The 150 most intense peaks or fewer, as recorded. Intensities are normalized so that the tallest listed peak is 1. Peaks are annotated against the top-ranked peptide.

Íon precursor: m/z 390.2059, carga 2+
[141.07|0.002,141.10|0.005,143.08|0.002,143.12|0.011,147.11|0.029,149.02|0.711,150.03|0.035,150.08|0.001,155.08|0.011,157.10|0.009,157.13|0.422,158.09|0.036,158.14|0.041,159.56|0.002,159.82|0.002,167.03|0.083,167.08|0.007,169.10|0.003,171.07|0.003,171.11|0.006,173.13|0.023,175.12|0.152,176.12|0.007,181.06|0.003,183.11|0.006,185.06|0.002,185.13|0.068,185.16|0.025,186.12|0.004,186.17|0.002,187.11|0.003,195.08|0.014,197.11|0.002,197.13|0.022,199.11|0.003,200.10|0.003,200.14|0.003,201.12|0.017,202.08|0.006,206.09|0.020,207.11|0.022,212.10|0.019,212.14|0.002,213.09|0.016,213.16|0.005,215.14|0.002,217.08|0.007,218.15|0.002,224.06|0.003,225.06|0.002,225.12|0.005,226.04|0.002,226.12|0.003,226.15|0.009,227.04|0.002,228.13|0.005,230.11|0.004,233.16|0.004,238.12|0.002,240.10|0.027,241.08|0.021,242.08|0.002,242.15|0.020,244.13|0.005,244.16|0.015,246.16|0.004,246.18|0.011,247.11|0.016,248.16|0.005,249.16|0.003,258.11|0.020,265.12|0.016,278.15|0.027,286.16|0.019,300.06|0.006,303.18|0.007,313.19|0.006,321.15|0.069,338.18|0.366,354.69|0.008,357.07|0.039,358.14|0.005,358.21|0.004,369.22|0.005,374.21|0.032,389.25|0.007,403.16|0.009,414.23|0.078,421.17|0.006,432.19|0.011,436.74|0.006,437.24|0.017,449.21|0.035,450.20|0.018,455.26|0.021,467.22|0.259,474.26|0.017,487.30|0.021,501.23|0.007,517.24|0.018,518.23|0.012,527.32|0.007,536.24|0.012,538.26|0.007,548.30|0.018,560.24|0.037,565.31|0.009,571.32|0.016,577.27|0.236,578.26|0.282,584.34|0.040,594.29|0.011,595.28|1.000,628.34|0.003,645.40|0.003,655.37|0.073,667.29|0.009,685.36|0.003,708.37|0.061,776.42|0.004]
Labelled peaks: 157.13: a_2 | 158.09: y_1-NH3 | 158.14: a_2 isotope | 175.12: y_1 | 176.12: y_1 isotope | 185.13: b_2 | 200.10: int AGA | 240.10: int GAT(fo)-H2O | 242.15: b_3 | 258.11: int GAT(fo) | 313.19: b_4 | 321.15: y_2-NH3 | 338.18: y_2 | 421.17: int GAT(fo)Y | 449.21: y_3-H2O | 467.22: y_3 | 538.26: y_4 | 577.27: y_5-H2O | 578.26: y_5-NH3 | 595.28: y_5
Best match: LAGAT(fo)YR [strong]
PTMs: formylation on T5 | Error: -0.1 ppm | Share of listed intensity explained: 61% | Backbone bonds with an ion: 5 of 6 | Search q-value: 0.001 | From protein: Uncharacterized aarF domain-containing protein kinase 5 (ADCK5, Q3MIX3) | Precursor neutral mass: 778.397 Da | Residues whose order the peaks leave open: L1-A2

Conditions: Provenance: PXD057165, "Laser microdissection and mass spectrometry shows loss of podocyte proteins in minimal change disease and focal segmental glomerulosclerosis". The sample material stems from Homo sapiens. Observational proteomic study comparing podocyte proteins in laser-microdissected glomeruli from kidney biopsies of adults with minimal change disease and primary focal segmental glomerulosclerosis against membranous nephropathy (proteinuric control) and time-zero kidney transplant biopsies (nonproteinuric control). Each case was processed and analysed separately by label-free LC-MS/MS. Experimental condition: material: kidney glomeruli (laser-microdissected, FFPE biopsy); clinical group: membranous nephropathy. Digestion enzyme: trypsin. MS/MS acquired on Q Exactive.